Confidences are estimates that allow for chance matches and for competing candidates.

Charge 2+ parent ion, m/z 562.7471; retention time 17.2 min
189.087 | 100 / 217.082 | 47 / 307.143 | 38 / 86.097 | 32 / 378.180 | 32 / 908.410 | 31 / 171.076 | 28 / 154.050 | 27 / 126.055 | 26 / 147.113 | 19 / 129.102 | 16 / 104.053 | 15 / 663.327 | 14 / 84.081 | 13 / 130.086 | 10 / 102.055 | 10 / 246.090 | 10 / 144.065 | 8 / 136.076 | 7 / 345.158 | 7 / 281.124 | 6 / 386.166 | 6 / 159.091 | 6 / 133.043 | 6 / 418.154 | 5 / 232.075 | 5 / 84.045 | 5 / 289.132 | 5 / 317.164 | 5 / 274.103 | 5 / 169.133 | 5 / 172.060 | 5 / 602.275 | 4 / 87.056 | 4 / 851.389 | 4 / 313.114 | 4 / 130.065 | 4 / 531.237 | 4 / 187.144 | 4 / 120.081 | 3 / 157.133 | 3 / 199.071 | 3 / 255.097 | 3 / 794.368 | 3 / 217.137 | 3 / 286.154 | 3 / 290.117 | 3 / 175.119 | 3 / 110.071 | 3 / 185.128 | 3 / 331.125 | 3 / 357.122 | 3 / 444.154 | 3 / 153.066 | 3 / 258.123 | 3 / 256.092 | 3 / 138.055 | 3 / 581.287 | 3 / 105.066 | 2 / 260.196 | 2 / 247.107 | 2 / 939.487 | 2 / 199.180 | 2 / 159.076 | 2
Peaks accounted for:
84.05: E-H2O immonium
84.08: K-NH3 immonium
102.06: E immonium
104.05: M immonium
129.10: y1-H2O+
130.09: y1-NH3+
133.04: C(cam) immonium
147.11: y1+
159.09: W immonium
189.09: a2+
199.07: b2-H2O+
217.08: b2+
232.08: int. AC[+57.0215]
246.09: int. GGM
256.09: b3-H2O+
258.12: int. WA
274.10: b3+
286.15: int. VW
289.13: y2-H2O+
290.12: y2-NH3+
307.14: y2+
313.11: b4-H2O+
331.13: b4+
345.16: int. GGMV
378.18: y3+
418.15: int. WAC[+57.0215]
444.15: b5-H2O+
663.33: y5+
794.37: y6+
851.39: y7+
908.41: y8+
Likeliest peptide: SEGGMVWAC[+57.0215]K
Reliability: very high, 99%
Could also be: n/a
Mods: carbamidomethylation on C9
Chemical formula: C47H73N13O15S2
Calculated monoisotopic mass: 1123.4791 Da
Mass error: +0.5 ppm
Bond coverage: 7 of 9
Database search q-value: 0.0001
Protein match: Isocitrate dehydrogenase [NADP] (Cthe_0285, A3DC45)
Organism: Acetivibrio thermocellus

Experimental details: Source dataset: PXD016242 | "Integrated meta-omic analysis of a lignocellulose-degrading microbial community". A cellulose-degrading, methane-producing microbial consortium (SEM1b) enriched from a biogas reactor was grown on spruce cellulose and sampled over its life cycle at eight time points in triplicate flasks. Metaproteomics, with metatranscriptomics and metabolomics, was used to estimate absolute protein and RNA levels and protein-to-RNA ratios per population over time. Sample details: organism: SEM1b microbial consortium (Ruminiclostridium thermocellum, Coprothermobacter proteolyticus, Methanothermobacter thermautotrophicus and others); material: cells from culture; medium: spruce cellulose medium; time: 13 h. The peptides result from digestion with trypsin. Fragmentation: HCD; instrument: Q Exactive.